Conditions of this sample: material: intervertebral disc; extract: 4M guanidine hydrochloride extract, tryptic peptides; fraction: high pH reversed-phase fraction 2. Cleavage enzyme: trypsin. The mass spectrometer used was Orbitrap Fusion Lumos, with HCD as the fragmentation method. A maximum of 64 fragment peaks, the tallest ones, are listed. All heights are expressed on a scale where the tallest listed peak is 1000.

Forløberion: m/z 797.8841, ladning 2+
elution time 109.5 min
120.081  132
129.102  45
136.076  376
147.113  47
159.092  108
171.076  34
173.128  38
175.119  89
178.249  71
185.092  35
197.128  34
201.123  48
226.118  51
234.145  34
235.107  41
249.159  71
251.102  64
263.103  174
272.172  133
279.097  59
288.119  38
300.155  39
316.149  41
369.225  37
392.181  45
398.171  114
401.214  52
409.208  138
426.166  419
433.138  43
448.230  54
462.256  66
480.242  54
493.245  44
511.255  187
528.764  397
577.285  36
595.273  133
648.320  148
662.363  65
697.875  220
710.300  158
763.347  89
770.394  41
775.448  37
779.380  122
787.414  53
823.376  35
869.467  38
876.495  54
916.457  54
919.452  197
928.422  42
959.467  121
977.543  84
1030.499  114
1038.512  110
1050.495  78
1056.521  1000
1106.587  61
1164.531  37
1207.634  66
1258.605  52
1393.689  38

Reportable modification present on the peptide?
Yes, this peptide has deamidation on N8.

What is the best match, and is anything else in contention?
FDYIPPVN(+0.98)ADDLSK, 99%

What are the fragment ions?
m/z 147.113: y1
m/z 234.145: y2
m/z 462.256: y4
m/z 577.285: y5
m/z 648.320: y6
m/z 763.347: y7
m/z 959.467: y9
m/z 480.242: y9²⁺
m/z 1056.521: y10
m/z 528.764: y10²⁺
m/z 263.103: b2
m/z 426.166: b3
m/z 129.102: y1-H2O
m/z 1038.512: y10-H2O
m/z 235.107: a2
m/z 398.171: a3
m/z 173.128: internal LS-CO
m/z 197.128: internal PV
m/z 201.123: internal LS
m/z 251.102: internal DY-CO
m/z 279.097: internal DY
m/z 316.149: internal DLS
m/z 392.181: internal DYI
m/z 409.208: internal PPVN(+0.98)
m/z 595.273: internal PPVN(+0.98)AD
m/z 120.081: imm F
m/z 136.076: imm Y

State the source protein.
Thrombospondin-2 (THBS2, P35442), residues 60 to 73.

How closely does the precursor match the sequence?
From the calculated m/z, 797.8854, an error of -1.6 ppm follows.

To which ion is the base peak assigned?
The m/z 1056.521 peak is y10, meaning the last 10 residues (PPVNADDLSK), charge 1+.